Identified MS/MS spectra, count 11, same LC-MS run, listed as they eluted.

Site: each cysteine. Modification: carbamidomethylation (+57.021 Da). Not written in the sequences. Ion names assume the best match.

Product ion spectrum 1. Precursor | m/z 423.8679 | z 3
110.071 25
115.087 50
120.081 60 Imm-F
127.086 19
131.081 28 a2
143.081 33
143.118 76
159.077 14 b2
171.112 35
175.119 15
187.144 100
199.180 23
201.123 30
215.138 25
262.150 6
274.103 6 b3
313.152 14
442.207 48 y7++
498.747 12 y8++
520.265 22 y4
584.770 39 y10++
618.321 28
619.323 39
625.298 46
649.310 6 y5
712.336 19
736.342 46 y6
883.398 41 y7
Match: TGDIFSEGCRK
Assignment confidence: 0.99
Other possibilities: none

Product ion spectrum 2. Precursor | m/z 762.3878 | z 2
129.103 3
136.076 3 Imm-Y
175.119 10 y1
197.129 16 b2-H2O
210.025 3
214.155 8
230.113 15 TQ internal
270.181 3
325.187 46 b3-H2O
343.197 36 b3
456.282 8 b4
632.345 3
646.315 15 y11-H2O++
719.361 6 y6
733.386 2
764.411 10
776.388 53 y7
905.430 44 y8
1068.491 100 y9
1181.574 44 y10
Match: ITQIYEGSSEIQR
Assignment confidence: 0.99
Other possibilities: none

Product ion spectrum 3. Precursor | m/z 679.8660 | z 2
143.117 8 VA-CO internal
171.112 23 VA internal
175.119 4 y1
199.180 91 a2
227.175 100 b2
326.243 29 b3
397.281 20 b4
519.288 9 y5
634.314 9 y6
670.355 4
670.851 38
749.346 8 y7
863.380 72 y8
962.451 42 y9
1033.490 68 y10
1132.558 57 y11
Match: LIVAVNDDASVSR
Assignment confidence: 0.99
Other possibilities: none

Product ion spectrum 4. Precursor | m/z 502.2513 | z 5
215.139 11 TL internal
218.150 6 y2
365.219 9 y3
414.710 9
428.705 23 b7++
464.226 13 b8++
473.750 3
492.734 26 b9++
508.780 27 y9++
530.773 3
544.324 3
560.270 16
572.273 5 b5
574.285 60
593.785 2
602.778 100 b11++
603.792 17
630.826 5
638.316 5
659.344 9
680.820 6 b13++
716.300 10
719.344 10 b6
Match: QRGTEFHAGYGVGMGKDHTLFAK
Assignment confidence: 0.90
Other possibilities: none

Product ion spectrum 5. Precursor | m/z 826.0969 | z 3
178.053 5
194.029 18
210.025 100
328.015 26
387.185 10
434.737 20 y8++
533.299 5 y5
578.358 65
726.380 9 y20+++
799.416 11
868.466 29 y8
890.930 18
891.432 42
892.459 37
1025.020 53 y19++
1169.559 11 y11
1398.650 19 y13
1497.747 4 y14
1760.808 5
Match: GEIKPLNQVVTQGDEPTHASLSR
Assignment confidence: 0.90
Other possibilities: none

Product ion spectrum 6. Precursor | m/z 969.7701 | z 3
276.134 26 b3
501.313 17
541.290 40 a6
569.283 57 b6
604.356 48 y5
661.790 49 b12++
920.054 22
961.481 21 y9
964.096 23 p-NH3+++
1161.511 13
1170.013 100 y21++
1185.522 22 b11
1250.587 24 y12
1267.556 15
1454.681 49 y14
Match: AGFVGHPMQMEHMGFGTMNGADGRPFK
Assignment confidence: 0.90
Other possibilities: none

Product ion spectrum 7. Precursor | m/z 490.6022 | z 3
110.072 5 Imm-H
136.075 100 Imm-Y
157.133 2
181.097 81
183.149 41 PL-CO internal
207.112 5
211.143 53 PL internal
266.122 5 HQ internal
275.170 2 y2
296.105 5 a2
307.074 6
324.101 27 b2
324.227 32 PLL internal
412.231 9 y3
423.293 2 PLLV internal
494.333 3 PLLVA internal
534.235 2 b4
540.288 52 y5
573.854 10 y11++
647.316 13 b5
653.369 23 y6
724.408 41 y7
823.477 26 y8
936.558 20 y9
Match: YCPLLVAIGAHQK
Assignment confidence: 0.99
Other possibilities: none

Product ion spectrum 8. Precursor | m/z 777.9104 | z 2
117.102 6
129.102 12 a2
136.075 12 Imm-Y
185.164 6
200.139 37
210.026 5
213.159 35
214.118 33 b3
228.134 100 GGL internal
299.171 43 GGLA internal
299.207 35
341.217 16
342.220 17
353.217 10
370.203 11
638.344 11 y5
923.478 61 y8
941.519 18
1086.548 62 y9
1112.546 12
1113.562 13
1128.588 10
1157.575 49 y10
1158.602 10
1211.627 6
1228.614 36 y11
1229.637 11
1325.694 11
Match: VGGLAAYGLDYQSLK
Assignment confidence: 0.90
Other possibilities: none

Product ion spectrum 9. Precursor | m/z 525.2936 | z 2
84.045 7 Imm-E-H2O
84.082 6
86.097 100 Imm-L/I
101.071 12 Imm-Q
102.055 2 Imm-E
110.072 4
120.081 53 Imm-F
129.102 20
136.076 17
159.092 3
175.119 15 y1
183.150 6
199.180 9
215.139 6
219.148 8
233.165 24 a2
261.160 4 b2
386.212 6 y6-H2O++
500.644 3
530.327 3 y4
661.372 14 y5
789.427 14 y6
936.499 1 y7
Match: LFQMEILR
Assignment confidence: 0.99
Other possibilities: none

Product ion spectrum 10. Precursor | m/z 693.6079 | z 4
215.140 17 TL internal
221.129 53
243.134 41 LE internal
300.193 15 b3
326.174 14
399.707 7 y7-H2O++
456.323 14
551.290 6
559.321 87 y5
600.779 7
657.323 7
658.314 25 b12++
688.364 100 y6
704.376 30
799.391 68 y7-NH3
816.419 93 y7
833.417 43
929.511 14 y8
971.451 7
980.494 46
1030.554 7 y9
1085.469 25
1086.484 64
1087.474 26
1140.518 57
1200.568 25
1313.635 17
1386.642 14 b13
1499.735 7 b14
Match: SVLEAENSAEREALLETLQEGQQVK
Assignment confidence: 0.90
Other possibilities: none

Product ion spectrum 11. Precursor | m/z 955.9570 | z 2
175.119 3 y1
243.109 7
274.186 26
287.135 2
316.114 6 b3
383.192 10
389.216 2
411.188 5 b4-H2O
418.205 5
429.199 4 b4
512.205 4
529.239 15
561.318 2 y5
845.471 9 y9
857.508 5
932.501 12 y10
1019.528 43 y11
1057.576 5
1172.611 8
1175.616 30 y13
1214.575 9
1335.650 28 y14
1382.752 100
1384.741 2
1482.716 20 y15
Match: EEGIFCGVSSGGAVAAMLR
Assignment confidence: 0.99
Other possibilities: none

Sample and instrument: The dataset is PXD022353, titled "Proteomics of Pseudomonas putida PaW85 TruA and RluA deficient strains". Species of origin: Pseudomonas putida KT2440. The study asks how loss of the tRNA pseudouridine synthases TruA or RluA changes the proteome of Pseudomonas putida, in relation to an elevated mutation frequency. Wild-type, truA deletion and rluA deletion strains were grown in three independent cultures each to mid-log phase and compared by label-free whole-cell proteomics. Cells grown in M9 glucose + casamino acids to mid-log (OD580 ~1.0); whole-cell proteome trypsin digested; label-free LC-MS/MS on Agilent 1200 nanoLC with LTQ Orbitrap XL; MaxQuant/Perseus quantification. Experimental condition: strain: PaW85 (KT2440 isogenic); material: whole cells; genotype: truA deletion; medium: M9 glucose + casamino acids; time: mid-log phase. Enzyme: trypsin. The measurements were made on LTQ Orbitrap XL.